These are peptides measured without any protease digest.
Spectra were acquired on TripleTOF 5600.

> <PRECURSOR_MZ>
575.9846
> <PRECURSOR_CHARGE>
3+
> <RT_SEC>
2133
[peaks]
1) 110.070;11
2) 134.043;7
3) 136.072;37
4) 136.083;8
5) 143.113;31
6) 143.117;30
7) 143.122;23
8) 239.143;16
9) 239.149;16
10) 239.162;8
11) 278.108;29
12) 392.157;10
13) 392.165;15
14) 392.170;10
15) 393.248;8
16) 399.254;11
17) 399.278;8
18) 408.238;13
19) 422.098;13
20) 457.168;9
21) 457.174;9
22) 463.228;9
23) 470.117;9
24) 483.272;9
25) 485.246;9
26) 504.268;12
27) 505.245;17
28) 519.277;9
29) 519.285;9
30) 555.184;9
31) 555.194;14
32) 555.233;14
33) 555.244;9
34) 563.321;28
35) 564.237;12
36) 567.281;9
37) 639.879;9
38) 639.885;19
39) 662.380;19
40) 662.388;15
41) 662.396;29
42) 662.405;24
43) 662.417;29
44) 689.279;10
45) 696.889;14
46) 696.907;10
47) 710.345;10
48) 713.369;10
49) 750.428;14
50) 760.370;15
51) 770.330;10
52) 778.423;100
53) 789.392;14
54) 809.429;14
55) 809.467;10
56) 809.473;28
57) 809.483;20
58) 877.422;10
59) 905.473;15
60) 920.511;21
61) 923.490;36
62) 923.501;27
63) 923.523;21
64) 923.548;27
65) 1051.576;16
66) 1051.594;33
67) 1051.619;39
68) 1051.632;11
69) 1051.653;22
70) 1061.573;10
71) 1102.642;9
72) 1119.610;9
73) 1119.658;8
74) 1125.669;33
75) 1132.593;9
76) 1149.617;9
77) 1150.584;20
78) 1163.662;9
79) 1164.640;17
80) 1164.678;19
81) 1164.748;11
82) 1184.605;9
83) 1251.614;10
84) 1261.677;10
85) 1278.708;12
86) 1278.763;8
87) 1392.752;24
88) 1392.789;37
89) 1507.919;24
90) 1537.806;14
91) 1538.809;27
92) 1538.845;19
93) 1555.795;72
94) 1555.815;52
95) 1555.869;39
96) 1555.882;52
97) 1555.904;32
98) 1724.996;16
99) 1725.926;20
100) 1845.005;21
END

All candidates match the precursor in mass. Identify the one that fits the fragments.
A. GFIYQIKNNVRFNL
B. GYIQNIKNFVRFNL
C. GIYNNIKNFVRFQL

C, namely GIYNNIKNFVRFQL.

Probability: 0.99
Marked peaks: a(2)+ (143.117); internal YNN (392.157); internal IYNN (505.245); y(12)+++ (519.285); y(4)+ (563.321); y(10)++ (639.879); y(5)+ (662.396); y(11)++ (696.889); y(12)++ (778.423); b(13)-NH3++ (789.392); y(6)+ (809.467); y(7)+ (923.501); y(8)+ (1051.594); b(10)+ (1163.662); y(9)+ (1164.678); y(10)-NH3+ (1261.677); y(10)+ (1278.708); y(11)+ (1392.789); y(12)-NH3+ (1538.809); y(12)+ (1555.815); precursor+ (1725.926)